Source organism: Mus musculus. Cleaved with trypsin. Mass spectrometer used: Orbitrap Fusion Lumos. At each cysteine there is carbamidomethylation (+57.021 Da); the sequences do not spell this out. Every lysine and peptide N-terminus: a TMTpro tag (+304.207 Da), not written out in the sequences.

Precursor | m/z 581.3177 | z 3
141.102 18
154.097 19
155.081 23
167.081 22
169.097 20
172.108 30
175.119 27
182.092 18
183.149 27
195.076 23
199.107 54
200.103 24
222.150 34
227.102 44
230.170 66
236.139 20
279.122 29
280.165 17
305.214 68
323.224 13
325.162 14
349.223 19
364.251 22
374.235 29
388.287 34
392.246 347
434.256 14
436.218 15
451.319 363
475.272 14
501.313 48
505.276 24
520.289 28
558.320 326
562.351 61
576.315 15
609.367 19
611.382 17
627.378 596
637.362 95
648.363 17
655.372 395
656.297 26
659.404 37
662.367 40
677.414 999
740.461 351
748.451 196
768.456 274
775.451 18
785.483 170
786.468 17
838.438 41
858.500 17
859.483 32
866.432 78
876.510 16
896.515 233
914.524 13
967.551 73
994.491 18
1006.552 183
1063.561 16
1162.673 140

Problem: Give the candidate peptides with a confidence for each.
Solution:
1) SPS[+79.9663]PLQAPEK: 99%

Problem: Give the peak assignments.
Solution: y1 = 451.319, y3 = 677.414, y4 = 748.451, y5 = 876.510, b1 = 392.246, b3 = 656.297, b5 = 866.432, b6 = 994.491, y2-H2O = 562.351, y3-H2O = 659.404, y5-H2O = 858.500, y5-NH3 = 859.483, b3-H3PO4 = 558.320, b4-H3PO4 = 655.372, b5-H3PO4 = 768.456, b6-H3PO4 = 896.515, b7-H3PO4 = 967.551, a1 = 364.251, a5 = 838.438, internal AP-CO = 141.102, internal AP = 169.097, internal QA-CO = 172.108, internal PE-CO = 199.107, internal QA = 200.103, internal PE = 227.102, cleaved tag = 305.214

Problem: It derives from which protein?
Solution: Protein EFR3 homolog B (Efr3b, Q6ZQ18), residues 214 to 223.

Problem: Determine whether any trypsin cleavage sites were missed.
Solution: Missed cleavages: none.